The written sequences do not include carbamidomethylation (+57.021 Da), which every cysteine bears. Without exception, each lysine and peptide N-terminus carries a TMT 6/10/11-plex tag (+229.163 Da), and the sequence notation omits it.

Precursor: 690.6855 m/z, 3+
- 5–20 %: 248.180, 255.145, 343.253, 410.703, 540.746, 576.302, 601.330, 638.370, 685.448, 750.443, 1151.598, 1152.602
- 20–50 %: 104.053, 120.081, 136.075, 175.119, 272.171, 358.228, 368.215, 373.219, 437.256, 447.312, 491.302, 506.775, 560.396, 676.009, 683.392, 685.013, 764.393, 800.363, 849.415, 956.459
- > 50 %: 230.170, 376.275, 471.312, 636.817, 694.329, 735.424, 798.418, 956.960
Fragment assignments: 104.053 (Imm-M); 136.075 (Imm-Y); 175.119 (y_1); 230.170 (cleaved tag); 255.145 (y_2-NH3); 272.171 (y_2); 358.228 (b_1); 373.219 (y_3); 471.312 (b_2); 601.330 (y_5); 636.817 (y_10^2); 683.392 (b_4); 685.013 (parent-NH3^3); 694.329 (y_11^2); 764.393 (y_6); 798.418 (b_5); 800.363 (y_13^2)
Ranking:
- QIPDDMELIYVETPR plus a sodium ion in place of a proton (+21.982 Da), site not determined - 90%
Precursor neutral mass: 2069.035 Da

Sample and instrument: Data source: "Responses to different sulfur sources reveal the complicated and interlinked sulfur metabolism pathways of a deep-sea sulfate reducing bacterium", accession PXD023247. The biological material was derived from Oceanidesulfovibrio marinus. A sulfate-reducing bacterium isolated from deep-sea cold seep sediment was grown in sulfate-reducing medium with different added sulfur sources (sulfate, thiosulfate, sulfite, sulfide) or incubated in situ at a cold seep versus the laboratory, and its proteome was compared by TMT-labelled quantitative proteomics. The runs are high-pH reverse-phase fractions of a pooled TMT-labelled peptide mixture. Sample conditions: run type: fraction series; strain: CS1; material: cells. Proteins were proteolysed with trypsin. Fragmentation was carried out by HCD, with Q Exactive Plus as the instrument.